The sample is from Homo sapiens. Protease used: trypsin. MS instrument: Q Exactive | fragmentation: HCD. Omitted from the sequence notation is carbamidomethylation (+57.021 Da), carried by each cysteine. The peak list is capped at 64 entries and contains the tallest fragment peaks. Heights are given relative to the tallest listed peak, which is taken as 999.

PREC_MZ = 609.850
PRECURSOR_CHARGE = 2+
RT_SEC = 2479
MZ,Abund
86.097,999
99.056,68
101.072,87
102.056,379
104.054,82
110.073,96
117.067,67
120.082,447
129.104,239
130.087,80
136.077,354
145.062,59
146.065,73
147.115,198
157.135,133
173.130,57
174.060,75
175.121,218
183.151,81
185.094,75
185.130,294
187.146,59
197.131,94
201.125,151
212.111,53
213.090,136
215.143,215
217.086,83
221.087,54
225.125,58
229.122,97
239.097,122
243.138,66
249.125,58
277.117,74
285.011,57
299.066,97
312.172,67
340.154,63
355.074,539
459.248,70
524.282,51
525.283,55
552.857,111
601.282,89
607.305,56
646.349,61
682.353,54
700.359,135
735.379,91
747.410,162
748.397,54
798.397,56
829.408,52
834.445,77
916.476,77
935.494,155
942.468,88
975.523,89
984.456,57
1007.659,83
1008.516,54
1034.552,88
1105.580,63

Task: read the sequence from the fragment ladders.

The precursor at m/z 609.850, charge 2+, has a neutral mass of 1217.685 Da.

y ions read from the C-terminal end; the starting point is water plus a proton (19.018):
y1 147.115: +128.097 = K
y 607.305: +460.190 = an unresolved gap
y 735.379: +128.074 = Q
y 834.445: +99.066 = V
y 935.494: +101.049 = T
y 1034.552: +99.058 = V
y 1105.580: +71.028 = A
Subtract the last y ion from the whole peptide (MH+): 113.11 = L/I

Partial sequence: LAVTVQ{460.190}K. Read L as L or I.

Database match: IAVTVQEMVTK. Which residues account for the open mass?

Gap 460.190 -> EMVT (460.199)
The peptide's calculated mass is 1217.669 Da.

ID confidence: very high, 99%
Assignments: imm L/I (86.10), imm Q (101.07), imm E (102.06), imm M (104.05), y1-H2O+ (129.10), y1-NH3+ (130.09), y1+ (147.12), a2+ (157.14), b2+ (185.13), y8-H2O++ (459.25), y5+ (607.31), y6+ (735.38), y7+ (834.45), y8+ (935.49), y9+ (1034.55), y10+ (1105.58)